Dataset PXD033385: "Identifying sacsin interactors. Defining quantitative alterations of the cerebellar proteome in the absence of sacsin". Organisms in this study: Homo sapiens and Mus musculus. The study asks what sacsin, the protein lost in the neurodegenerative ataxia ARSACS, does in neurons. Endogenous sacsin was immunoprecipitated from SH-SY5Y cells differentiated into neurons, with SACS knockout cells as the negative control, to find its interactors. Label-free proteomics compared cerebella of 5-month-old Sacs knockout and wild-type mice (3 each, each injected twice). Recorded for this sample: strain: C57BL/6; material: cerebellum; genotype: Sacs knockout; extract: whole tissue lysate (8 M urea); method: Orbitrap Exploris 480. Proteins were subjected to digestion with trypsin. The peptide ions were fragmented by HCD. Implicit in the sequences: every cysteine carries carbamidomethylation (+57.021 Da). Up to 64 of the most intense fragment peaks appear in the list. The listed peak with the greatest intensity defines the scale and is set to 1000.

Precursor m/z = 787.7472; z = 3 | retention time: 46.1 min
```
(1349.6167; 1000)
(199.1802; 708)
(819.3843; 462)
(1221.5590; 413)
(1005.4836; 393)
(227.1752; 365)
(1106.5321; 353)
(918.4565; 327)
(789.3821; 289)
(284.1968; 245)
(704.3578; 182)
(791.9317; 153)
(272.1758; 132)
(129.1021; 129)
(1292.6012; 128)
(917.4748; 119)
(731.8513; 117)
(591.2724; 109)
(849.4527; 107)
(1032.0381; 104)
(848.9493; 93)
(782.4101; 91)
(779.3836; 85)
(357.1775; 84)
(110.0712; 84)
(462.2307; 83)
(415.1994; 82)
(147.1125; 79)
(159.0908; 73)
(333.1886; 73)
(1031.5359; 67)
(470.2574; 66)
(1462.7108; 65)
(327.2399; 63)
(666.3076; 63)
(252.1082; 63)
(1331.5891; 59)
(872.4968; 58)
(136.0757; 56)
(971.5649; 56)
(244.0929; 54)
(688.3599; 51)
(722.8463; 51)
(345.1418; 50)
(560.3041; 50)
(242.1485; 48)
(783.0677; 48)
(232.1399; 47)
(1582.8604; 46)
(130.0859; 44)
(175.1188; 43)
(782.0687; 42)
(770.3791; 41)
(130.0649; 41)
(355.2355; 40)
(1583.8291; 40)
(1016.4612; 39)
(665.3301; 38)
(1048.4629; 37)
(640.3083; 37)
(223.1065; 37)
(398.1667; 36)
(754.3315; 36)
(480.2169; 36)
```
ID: WIDIHNPATNEVVGRVPQSTK - 90%
Molecular formula: C104H165N31O32
Error: -1.7 ppm
Protein: Methylmalonate-semialdehyde/malonate-semialdehyde dehydrogenase [acylating], mitochondrial (Aldh6a1, Q9EQ20)
Organism: Mus musculus
Neutral mass: 2360.220 Da
Residues the ladder does not order: W1-I2, P7-V12, G14-V16, P17-T20
Marked peaks: 791.9317: y15++, 272.1758: a2, 129.1021: y1-H2O, 917.4748: y17++, 849.4527: y16++ isotope, 1032.0381: y19++ isotope, 848.9493: y16++, 782.4101: p-NH3+++ isotope, 779.3836: b6, 110.0712: H immonium, 415.1994: b3, 147.1125: y1, 159.0908: W immonium, 1031.5359: y19++, 872.4968: y8, 971.5649: y9, 560.3041: y5, 1582.8604: y15, 130.0859: y1-NH3, 782.0687: p-NH3+++
Looks chimeric with: ILGADTSVDLEETGR/2 at m/z 788.40, with 175.1188: y1, 227.1752: b2, 232.1399: y2, 284.1968: b3, 333.1886: y3, 355.2355: b4, 462.2307: y4, 470.2574: b5, 591.2724: y5, 704.3578: y6, 819.3843: y7, 918.4565: y8, 1005.4836: y9, 1106.5321: y10, 1221.5590: y11, 1292.6012: y12, 1349.6167: y13, 1462.7108: y14